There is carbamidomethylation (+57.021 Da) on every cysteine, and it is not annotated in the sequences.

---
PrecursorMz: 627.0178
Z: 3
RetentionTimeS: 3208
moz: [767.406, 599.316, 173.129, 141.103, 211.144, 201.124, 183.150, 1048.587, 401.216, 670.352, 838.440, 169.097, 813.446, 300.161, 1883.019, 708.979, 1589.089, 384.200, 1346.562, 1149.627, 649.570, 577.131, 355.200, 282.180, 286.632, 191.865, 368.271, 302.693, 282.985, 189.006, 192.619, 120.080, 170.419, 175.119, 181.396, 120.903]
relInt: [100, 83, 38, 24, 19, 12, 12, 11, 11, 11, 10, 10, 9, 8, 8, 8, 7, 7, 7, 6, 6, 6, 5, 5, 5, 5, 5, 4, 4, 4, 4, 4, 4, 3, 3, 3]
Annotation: 175.119 (y1), 401.216 (y3), 599.316 (y5), 300.161 (y5^2), 670.352 (y6), 767.406 (y7), 838.440 (y8), 1048.587 (y10), 1149.627 (y11), 201.124 (b2), 355.200 (b4-H2O), 173.129 (a2), 141.103 (AP-CO internal), 169.097 (AP internal), 183.150 (PL-CO internal), 211.144 (PL internal), 282.180 (PLA internal)
Likeliest peptide: TVATMLLTPLAPAPTPER
Certainty: 0.99
Calculated mass: 1878.0285 Da; Precursor mass error: +1.6 ppm; From protein: THAP domain-containing protein 8 (THAP8, Q8NA92); Residues the ladder does not order: T1-V2, A3-L7, P9-L10, P14-T15, P16-E17

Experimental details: This sample is of Homo sapiens origin. The proteins underwent trypsin digestion. These are HCD spectra.